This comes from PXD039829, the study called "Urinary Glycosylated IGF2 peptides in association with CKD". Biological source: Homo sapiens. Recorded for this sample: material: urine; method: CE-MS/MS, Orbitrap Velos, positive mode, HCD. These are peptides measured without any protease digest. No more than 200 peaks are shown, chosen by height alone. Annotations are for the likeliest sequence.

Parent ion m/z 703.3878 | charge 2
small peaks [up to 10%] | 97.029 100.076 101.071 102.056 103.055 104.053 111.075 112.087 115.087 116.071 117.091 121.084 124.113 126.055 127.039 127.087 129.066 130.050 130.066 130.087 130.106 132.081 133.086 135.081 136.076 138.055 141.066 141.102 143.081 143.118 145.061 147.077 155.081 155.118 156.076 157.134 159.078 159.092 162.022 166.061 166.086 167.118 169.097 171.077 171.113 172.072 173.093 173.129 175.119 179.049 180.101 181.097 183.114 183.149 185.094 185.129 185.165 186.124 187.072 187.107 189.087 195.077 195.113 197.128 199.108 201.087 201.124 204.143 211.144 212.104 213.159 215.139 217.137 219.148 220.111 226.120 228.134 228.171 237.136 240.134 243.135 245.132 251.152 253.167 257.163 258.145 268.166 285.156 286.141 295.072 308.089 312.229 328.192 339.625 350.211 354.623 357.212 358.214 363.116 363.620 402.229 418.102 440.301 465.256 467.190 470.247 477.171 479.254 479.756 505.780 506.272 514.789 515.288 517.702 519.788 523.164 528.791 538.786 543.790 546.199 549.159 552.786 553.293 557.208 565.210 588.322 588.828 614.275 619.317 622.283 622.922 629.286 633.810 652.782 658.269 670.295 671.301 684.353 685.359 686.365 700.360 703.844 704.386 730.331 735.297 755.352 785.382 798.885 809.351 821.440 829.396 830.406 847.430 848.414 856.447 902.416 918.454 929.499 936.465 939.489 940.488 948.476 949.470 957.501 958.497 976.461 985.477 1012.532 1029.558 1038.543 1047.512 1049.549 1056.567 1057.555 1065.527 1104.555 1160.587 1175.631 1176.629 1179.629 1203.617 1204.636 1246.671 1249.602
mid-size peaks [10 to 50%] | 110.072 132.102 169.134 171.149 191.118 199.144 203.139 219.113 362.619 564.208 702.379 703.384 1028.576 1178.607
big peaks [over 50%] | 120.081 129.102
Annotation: 102.056 -> imm E; 112.087 -> imm R-NH3; 120.081 -> imm F; 121.084 -> imm F 13C; 132.102 -> y1+; 185.129 -> y2-H2O+; 203.139 -> y2+; 204.143 -> y2+ 13C; 211.144 -> b2-NH3+; 228.171 -> b2+; 350.211 -> y3+; 357.212 -> b3+; 402.229 -> y7-H2O++; 470.247 -> b8-H2O++; 479.254 -> b8++; 479.756 -> b8++ 13C; 519.788 -> b9-H2O++; 528.791 -> b9++; 703.384 -> precursor++; 856.447 -> b7+; 939.489 -> b8-H2O+; 940.488 -> b8-H2O+ 13C; 957.501 -> b8+; 958.497 -> b8+ 13C; 1028.576 -> a9+; 1056.567 -> b9+; 1160.587 -> y10-H2O+; 1178.607 -> y10+
Best hit: VKELDRDTVFAL [near certain]
Calculated mass: 1404.7613 Da
Precursor mass error: -0.2 ppm
Intensity explained: 21%
Organism: Homo sapiens
Order not fixed by the main ion series: V1-K2, L4-D7